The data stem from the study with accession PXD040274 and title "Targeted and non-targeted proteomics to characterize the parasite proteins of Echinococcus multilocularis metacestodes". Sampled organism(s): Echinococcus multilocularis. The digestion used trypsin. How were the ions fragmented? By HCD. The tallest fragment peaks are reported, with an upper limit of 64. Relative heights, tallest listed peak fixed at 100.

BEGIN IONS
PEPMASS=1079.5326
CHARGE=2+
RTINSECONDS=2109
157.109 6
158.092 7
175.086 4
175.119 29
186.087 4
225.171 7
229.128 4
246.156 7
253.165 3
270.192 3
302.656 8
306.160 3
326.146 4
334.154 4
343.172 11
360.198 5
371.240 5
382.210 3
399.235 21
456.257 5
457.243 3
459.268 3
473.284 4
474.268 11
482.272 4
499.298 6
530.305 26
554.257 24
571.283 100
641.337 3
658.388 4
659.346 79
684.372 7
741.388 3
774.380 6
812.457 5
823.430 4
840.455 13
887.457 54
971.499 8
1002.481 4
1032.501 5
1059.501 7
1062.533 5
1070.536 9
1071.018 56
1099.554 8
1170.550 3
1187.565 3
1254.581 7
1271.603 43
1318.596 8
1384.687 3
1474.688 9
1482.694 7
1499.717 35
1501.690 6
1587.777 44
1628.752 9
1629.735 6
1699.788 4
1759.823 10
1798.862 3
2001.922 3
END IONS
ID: RLEGDIGVMQGDLDEAVNAR
Assignment confidence: 99%
Mods: none
Elemental formula: C88H148N28O33S
Precursor error: +1.0 ppm
Explained intensity: 89%
Source protein: Paramyosin (EmuJ_000763300, A0A068YCY6)
Protein's organism: Echinococcus multilocularis
Neutral mass: 2157.051 Da
Order not fixed by the main ion series: R1-L2
Assigned peaks:
- y1-H2O, 157.11
- y1-NH3, 158.09
- y1, 175.12
- internal QG, 186.09
- y2-NH3, 229.13
- y2, 246.16
- b2-NH3, 253.17
- b2, 270.19
- y3-NH3, 343.17
- y3, 360.20
- a3, 371.24
- b3-NH3, 382.21
- b3, 399.24
- b4, 456.26
- y4, 459.27
- y5, 530.31
- b5-NH3, 554.26
- b5, 571.28
- y6-H2O, 641.34
- y6, 659.35
- b6, 684.37
- b7, 741.39
- y7, 774.38
- a8, 812.46
- b8-NH3, 823.43
- b8, 840.46
- y8, 887.46
- b9, 971.50
- y9, 1002.48
- y10, 1059.50
- precursor-H2O(2+), 1070.54
- precursor-NH3(2+), 1071.02
- b10, 1099.55
- y11, 1187.57
- b12-NH3, 1254.58
- b12, 1271.60
- y12, 1318.60
- b13, 1384.69
- y14, 1474.69
- b14-NH3, 1482.69
- b14, 1499.72
- y15, 1587.78
- b15, 1628.75
- b16, 1699.79
- y17, 1759.82
- b17, 1798.86